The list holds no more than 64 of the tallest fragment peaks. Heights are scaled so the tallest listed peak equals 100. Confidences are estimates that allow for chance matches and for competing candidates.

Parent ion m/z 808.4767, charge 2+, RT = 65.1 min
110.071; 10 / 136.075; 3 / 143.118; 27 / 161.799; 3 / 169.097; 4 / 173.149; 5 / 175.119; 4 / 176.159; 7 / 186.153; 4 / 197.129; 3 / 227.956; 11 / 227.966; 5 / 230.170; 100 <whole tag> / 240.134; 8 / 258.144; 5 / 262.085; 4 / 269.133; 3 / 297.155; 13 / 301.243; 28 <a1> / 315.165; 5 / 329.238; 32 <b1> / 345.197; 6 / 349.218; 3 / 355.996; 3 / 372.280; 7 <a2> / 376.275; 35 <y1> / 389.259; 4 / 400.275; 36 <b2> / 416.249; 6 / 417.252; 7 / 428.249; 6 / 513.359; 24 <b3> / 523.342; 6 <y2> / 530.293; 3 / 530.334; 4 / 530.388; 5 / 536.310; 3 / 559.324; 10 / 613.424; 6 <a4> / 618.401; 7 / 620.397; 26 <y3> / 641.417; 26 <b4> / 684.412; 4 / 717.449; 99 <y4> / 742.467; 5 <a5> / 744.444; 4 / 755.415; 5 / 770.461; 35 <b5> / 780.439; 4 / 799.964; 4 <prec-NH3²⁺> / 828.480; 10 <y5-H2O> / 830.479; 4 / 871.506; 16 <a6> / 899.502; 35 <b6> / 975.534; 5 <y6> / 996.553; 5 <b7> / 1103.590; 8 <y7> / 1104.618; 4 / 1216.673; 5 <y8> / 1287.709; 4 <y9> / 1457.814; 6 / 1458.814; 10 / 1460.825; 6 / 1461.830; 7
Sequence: (+229.16)-VALQEEPPFK(+229.16) - 99%
Calculated monoisotopic mass: 1614.9387 Da; Explained intensity: 69%; Bond coverage: 9 of 9; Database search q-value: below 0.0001; Protein's organism: Drosophila melanogaster; Stretches of unproven order: none

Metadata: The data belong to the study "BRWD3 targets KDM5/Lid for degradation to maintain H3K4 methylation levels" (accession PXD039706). Material from Drosophila melanogaster was analysed. The digest was prepared with trypsin. MS instrument: Orbitrap Fusion | fragmentation: HCD.